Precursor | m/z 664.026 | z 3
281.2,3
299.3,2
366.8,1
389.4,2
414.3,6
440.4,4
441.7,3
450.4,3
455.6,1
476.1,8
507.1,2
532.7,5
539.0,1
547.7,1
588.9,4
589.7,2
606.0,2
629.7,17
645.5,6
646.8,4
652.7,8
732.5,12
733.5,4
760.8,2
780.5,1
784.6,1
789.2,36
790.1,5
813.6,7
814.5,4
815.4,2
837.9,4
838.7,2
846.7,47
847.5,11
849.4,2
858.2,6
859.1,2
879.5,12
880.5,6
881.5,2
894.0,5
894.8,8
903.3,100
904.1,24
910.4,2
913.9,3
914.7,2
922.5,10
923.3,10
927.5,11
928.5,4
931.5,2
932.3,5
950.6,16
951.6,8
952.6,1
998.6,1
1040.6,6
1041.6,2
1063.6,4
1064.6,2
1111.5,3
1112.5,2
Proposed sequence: GKLDGNNDLIAFSQKLEK (confident)
Modifications: none | Explained intensity: 72% | Bond coverage: 11 of 17 | Measured neutral mass: 1989.056 Da
Labelled peaks: 645.5 is y5, 732.5 is y6 +S, 879.5 is y7 +F, 440.4 is y7++, 950.6 is y8 +A, 476.1 is y8++, 1063.6 is y9 +I, 588.9 is y10++ +L, 789.2 is y14++, 846.7 is y15++ +D, 903.3 is y16++ +L, 299.3 is b3 +GKL, 414.3 is b4 +D, 927.5 is b9, 1040.6 is b10 +I, 1111.5 is b11 +A, 629.7 is b12++ +F, 858.2 is b16++, 922.5 is b17++ +E, 894.0 is y16-H2O++, 281.2 is b3-H2O, 733.5 is y6 iso1, 880.5 is y7 iso1, 928.5 is b9 iso1, 951.6 is y8 iso1, 1041.6 is b10 iso1, 1064.6 is y9 iso1, 1112.5 is b11 iso1

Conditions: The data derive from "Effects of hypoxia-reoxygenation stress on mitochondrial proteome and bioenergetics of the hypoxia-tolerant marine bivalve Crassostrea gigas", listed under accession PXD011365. This one is from Magallana gigas. Sample details: material: gill mitochondria. Digestion of the proteins employed trypsin. Fragmentation was done with CID. Fragment masses are of low resolution, good to about 0.5 m/z.